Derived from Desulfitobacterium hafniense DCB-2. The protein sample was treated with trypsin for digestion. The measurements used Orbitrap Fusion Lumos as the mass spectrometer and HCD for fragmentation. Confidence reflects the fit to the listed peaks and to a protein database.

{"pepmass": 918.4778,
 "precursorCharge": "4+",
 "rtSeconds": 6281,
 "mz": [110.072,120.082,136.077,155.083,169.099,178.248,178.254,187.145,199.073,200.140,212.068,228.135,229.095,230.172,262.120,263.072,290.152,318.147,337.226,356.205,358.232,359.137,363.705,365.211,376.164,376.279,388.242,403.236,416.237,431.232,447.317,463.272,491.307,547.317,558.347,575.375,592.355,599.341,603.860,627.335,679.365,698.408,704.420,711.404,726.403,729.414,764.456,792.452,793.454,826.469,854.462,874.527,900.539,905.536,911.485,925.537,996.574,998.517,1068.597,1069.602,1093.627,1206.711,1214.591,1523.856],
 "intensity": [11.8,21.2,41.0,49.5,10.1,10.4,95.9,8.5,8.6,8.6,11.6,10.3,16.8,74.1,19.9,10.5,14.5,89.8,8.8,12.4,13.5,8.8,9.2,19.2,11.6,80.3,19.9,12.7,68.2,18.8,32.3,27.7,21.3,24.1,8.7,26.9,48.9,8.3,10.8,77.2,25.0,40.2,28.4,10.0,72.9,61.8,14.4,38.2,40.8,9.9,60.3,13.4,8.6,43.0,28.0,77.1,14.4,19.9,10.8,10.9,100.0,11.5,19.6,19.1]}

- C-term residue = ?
  Lysine, written K.

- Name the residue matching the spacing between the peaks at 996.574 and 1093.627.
  The separation is 97.053, consistent with proline (P) at residue mass 97.053.

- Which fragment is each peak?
  376.28 (y1 +K[+229.1629]), 491.31 (y2 +D), 592.36 (y3 +T), 729.41 (y4 +H), 365.21 (y4²⁺), 925.54 (y6 +PV), 463.27 (y6²⁺), 996.57 (y7 +A), 1093.63 (y8 +P), 547.32 (y8²⁺), 1206.71 (y9 +L), 603.86 (y9²⁺), 1523.86 (y12 +PGY), 416.24 (b2 +[+229.1629]-GE), 627.34 (b4 +PN), 726.40 (b5 +V), 854.46 (b6 +Q), 911.49 (b7 +G), 998.52 (b8 +S), 1214.59 (b10 +TD), 711.40 (y4-H2O), 356.21 (y4-H2O²⁺), 388.24 (a2), 599.34 (a4), 698.41 (a5), 826.47 (a6), 155.08 (internal-PG), 169.10 (internal-PA), 200.14 (internal-VQ-CO), 228.14 (internal-VQ), 229.10 (internal-NN), 262.12 (internal-FN), 263.07 (internal-DM[+15.9949]), 318.15 (internal-PGY), 376.16 (internal-FNN), 431.23 (internal-LPGY), 110.07 (imm. H), 120.08 (imm. F), 136.08 (imm. Y), 230.17 (cleaved tag)

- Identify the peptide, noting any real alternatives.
  [+229.1629]-GEPNVQGSTDM[+15.9949]ANLFNNLPGYLPAPVHTDK[+229.1629]
Est. probability: 99%

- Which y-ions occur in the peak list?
  y1, y2, y3, y4, y6, y7, y8, y9 and y12.

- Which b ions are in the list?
  b2, b4, b5, b6, b7, b8 and b10.

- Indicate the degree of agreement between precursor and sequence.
  Theory gives m/z 918.4698; the error is then +8.7 ppm.